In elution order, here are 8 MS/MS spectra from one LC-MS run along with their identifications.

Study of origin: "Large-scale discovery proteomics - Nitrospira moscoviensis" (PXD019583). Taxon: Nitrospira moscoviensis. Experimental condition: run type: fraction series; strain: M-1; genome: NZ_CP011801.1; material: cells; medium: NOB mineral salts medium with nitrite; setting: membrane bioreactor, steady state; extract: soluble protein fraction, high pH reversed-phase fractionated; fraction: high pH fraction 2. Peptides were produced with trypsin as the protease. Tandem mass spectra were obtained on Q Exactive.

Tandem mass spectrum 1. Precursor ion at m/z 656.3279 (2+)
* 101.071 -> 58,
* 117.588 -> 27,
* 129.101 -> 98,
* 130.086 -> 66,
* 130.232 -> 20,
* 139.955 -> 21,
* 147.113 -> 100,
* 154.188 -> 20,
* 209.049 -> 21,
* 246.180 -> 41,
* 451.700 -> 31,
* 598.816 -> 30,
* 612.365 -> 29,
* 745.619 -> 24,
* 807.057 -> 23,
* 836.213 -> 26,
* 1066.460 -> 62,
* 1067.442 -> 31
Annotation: y1+ 147.11, y2+ 246.18, y10++ 598.82, b9+ 1066.46, y1-H2O+ 129.10, y1-NH3+ 130.09, imm(Q) 101.07
Sequence: DYRETATTQVK
Match confidence: highly likely, 90%
Modified residues: none; Elemental formula: C55H90N16O21; Source protein: Cyclophilin TM1367-like domain-containing protein (NITMOv2_1453, A0A0K2GAA9); Taxon: Nitrospira moscoviensis; Measured neutral mass: 1310.641 Da

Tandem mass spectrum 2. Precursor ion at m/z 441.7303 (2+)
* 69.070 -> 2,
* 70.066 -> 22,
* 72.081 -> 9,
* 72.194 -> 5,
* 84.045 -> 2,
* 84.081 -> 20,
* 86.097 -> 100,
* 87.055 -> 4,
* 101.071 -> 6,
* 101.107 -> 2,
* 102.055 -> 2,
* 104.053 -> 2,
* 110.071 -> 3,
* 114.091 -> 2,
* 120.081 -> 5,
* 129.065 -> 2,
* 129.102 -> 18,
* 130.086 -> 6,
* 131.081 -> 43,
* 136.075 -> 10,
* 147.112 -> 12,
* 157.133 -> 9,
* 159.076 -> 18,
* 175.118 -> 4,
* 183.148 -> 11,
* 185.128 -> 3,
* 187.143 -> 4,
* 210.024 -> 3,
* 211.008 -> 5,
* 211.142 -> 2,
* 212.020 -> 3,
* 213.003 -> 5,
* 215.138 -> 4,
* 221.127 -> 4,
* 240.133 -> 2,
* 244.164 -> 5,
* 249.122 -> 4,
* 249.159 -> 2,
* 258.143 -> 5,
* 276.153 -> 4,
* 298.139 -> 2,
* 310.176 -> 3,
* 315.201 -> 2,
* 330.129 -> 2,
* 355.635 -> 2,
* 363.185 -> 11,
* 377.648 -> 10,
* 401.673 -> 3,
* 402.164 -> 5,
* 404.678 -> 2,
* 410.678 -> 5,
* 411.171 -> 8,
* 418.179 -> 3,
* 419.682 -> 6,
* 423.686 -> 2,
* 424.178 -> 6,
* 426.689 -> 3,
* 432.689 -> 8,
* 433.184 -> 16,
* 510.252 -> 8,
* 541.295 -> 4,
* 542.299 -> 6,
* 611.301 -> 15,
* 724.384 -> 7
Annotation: y1+ 147.11, y2+ 276.15, y3+ 363.19, y4+ 510.25, y5+ 611.30, y6+ 724.38, b2+ 159.08, y1-H2O+ 129.10, y1-NH3+ 130.09, y2-H2O+ 258.14, a2+ 131.08, a3+ 244.16, internal AI-CO 157.13, internal AI 185.13, internal IT-CO 187.14, internal IT 215.14, internal TF-CO 221.13, internal TF 249.12, imm(E-H2O) 84.05, imm(K-NH3) 84.08, imm(L/I) 86.10, imm(K) 101.11, imm(E) 102.06, imm(F) 120.08
Sequence: SAITFSEK
Match confidence: almost certain, 99%
Modified residues: none; Elemental formula: C39H63N9O14; Source protein: N-acetyltransferase, GCN5-related (NITMOv2_0305, A0A0K2G712); Taxon: Nitrospira moscoviensis; Measured neutral mass: 881.446 Da

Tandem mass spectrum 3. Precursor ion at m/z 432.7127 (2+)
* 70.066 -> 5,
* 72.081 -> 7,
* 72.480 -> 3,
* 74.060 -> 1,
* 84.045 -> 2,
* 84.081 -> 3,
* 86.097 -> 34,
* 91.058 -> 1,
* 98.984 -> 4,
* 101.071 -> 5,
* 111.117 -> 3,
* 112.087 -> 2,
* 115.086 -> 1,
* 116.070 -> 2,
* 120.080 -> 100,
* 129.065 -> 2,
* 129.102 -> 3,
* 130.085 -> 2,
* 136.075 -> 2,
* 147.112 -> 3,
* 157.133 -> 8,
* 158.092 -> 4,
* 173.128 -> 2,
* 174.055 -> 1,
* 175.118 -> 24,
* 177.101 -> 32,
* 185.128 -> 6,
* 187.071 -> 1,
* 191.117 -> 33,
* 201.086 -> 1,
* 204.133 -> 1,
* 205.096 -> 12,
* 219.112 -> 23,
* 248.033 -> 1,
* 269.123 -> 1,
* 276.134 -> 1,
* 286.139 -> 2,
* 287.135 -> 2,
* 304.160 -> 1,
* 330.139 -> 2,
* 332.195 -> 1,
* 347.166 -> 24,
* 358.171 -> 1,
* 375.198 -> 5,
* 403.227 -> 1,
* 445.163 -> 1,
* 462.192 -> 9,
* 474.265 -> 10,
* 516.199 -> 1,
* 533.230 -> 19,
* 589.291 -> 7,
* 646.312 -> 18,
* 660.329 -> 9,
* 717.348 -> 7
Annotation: y1+ 175.12, y3+ 347.17, y4+ 462.19, y5+ 533.23, y6+ 646.31, y7+ 717.35, b2+ 219.11, b3+ 332.20, y1-NH3+ 158.09, y3-NH3+ 330.14, y4-NH3+ 445.16, y5-NH3+ 516.20, a2+ 191.12, internal AL-CO 157.13, internal AL 185.13, internal AD 187.07, imm(L/I) 86.10, imm(R-NH3) 112.09, imm(F) 120.08
Sequence: FALADGDR
Match confidence: almost certain, 99%
Modified residues: none; Elemental formula: C37H57N11O13; Source protein: NADH-quinone oxidoreductase (nuoG, A0A0K2G7Z6); Taxon: Nitrospira moscoviensis; Measured neutral mass: 863.411 Da

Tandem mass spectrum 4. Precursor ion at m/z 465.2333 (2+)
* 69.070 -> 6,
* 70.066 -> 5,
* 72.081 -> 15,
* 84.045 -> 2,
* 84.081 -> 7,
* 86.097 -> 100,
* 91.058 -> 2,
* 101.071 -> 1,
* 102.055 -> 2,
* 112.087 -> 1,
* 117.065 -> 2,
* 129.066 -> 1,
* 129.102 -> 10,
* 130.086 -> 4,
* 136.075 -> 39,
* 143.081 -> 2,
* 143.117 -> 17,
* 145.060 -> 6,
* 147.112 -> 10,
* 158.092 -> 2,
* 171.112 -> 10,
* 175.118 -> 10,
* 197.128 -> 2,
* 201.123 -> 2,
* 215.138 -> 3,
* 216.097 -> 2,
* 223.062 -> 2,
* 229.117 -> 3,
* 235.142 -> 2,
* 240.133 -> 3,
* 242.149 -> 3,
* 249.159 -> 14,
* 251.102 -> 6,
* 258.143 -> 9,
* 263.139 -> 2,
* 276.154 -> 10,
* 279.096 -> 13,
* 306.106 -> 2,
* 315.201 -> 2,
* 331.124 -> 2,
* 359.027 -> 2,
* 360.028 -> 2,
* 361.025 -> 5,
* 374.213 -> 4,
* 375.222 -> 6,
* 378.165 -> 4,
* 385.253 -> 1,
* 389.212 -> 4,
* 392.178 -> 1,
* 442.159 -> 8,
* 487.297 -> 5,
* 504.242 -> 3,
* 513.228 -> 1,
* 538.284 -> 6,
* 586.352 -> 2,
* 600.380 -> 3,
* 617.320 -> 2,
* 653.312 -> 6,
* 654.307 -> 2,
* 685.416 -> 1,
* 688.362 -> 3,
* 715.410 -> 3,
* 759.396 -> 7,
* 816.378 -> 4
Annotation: y1+ 147.11, y2+ 276.15, y3+ 375.22, y4+ 538.28, y5+ 653.31, y6+ 816.38, b3+ 392.18, b5+ 654.31, y1-H2O+ 129.10, y1-NH3+ 130.09, y2-H2O+ 258.14, a2+ 249.16, internal VE-CO 201.12, internal VE 229.12, internal YV-CO 235.14, internal YD-CO 251.10, internal YV 263.14, internal YD 279.10, internal DYV 378.17, internal YDY 442.16, imm(V) 72.08, imm(E-H2O) 84.05, imm(K-NH3) 84.08, imm(L/I) 86.10, imm(E) 102.06, imm(Y) 136.08
Sequence: IYDYVEK
Match confidence: almost certain, 99%
Modified residues: none; Elemental formula: C44H64N8O14; Source protein: Uncharacterized protein (NITMOv2_1173, A0A0K2G9R6); Taxon: Nitrospira moscoviensis; Measured neutral mass: 928.452 Da
Probably co-isolated: SGADLLAQR (2+), giving b2+ 145.06, y1+ 175.12, b3+ 216.10, b4+ 331.12, y3+ 374.21, y4+ 487.30, y5+ 600.38, y6+ 715.41

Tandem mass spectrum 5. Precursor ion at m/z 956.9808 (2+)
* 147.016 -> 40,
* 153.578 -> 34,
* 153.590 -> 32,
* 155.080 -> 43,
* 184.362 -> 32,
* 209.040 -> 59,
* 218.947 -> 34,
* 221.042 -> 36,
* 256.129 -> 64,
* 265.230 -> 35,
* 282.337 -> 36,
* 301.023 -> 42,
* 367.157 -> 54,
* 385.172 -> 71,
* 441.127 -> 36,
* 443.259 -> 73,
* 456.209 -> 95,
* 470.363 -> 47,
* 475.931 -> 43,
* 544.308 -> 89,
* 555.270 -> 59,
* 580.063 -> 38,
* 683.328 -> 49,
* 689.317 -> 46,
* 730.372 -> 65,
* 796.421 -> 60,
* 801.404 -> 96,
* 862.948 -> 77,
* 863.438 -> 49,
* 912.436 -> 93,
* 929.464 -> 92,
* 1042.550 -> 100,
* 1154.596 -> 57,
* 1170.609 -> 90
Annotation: y5+ 443.26, y6+ 544.31, y8+ 730.37, y9+ 801.40, y10+ 929.46, y11+ 1042.55, y12+ 1170.61, y18++ 862.95, y10-NH3+ 912.44, internal TPG 256.13, internal PGTE 385.17, internal PGTEA 456.21
Sequence: STPGTEAVQIQAGETGPAAK
Match confidence: highly likely, 90%
Modified residues: none; Elemental formula: C80H133N23O31; Source protein: Putative quinol-cytochrome c reductase, cytochrome b subunit (NITMOv2_1280, A0A0K2G9T1); Taxon: Nitrospira moscoviensis; Measured neutral mass: 1911.947 Da

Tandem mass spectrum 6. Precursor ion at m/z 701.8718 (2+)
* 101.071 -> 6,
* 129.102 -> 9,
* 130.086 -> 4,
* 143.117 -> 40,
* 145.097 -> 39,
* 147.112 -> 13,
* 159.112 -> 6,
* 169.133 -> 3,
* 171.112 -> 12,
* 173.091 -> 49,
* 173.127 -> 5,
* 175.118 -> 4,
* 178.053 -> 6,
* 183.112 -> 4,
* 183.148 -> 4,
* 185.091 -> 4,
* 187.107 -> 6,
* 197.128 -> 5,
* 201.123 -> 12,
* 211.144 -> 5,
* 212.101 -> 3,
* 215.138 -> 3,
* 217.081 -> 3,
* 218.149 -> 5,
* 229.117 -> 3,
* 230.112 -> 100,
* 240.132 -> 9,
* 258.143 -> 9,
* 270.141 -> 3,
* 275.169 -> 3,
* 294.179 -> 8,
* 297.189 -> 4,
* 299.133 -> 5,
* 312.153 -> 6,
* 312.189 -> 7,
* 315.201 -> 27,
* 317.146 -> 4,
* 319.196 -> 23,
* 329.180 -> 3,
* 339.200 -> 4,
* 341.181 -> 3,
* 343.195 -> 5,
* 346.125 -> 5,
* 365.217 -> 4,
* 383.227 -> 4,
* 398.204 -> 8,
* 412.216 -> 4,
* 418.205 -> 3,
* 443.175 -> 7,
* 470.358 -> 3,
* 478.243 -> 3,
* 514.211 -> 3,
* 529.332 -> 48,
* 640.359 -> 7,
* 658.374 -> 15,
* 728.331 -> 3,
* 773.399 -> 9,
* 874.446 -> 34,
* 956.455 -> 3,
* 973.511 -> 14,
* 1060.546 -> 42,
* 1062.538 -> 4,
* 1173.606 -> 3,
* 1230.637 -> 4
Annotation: y1+ 147.11, y2+ 218.15, y3+ 319.20, y5+ 529.33, y6+ 658.37, y7+ 773.40, y8+ 874.45, y9+ 973.51, y10+ 1060.55, b2+ 173.09, b3+ 230.11, b4+ 343.20, y1-H2O+ 129.10, y1-NH3+ 130.09, y2-NH3+ 201.12, y6-H2O+ 640.36, b3-H2O+ 212.10, b5-H2O+ 412.22, a2+ 145.10, a4+ 315.20, internal GI-CO 143.12, internal SV-CO 159.11, internal GI 171.11, internal PI-CO 183.15, internal SV 187.11, internal IT-H2O 197.13, internal PI 211.14, internal IT 215.14, internal TD 217.08, internal GIS-H2O 240.13, internal GIS 258.14, internal PIT-H2O 294.18, internal PIT 312.19, internal AGIS 329.18, internal TDE 346.13, internal PITA 383.23, internal TDEP 443.18
Sequence: TAGISVTDEPITAK
Match confidence: almost certain, 99%
Modified residues: none; Elemental formula: C60H103N15O23; Source protein: Glutamate synthase [NADPH] small chain (gltD, A0A0K2GGQ9); Taxon: Nitrospira moscoviensis; Measured neutral mass: 1401.729 Da

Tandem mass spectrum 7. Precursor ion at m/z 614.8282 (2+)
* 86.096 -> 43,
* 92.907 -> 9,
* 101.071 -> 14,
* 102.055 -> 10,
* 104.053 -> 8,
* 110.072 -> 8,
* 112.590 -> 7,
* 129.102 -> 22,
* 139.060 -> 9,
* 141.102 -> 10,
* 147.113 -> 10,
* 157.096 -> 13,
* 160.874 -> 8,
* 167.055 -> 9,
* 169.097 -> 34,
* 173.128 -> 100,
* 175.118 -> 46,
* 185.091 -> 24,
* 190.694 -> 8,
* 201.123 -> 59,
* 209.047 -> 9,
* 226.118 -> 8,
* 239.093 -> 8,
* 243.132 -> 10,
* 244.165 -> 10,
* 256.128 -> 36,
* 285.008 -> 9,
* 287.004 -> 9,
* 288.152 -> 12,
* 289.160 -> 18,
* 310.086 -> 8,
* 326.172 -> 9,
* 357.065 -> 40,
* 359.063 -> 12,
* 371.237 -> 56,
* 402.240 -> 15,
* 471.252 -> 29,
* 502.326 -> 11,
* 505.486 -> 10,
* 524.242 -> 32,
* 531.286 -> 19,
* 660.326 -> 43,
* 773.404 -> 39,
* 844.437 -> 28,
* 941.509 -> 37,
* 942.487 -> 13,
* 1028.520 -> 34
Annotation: y1+ 175.12, y3+ 289.16, y4+ 402.24, y5+ 531.29, y6+ 660.33, y7+ 773.40, y8+ 844.44, y9+ 941.51, y9++ 471.25, y10+ 1028.52, b2+ 201.12, b3+ 288.15, a2+ 173.13, internal PA-CO 141.10, internal SP-CO 157.10, internal PA 169.10, internal SP 185.09, internal IE 243.13, internal SPA 256.13, imm(L/I) 86.10, imm(E) 102.06
Sequence: TVSPAIEELGGR
Match confidence: almost certain, 99%
Modified residues: none; Elemental formula: C52H89N15O19; Source protein: Putative Glutathione transferase FosA (NITMOv2_4525, A0A0K2GJ72); Taxon: Nitrospira moscoviensis; Measured neutral mass: 1227.642 Da

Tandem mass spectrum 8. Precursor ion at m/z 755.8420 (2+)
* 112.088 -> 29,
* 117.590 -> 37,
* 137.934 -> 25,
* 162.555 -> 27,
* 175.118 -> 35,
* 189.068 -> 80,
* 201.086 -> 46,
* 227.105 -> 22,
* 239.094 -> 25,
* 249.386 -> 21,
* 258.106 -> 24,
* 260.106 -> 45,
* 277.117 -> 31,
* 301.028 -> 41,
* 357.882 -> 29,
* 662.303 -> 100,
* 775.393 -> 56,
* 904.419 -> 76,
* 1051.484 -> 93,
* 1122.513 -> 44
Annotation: y1+ 175.12, y6+ 662.30, y7+ 775.39, b2+ 189.07, b3+ 260.11, internal AE 201.09, internal GAE 258.11, internal FE 277.12, imm(R-NH3) 112.09
Sequence: MGAEAFEIGEETAR
Match confidence: highly likely, 90%
Modified residues: none; Elemental formula: C63H99N17O24S; Source protein: S-adenosylmethionine:tRNA ribosyltransferase-isomerase (queA, A0A0K2G8N3); Taxon: Nitrospira moscoviensis; Measured neutral mass: 1509.669 Da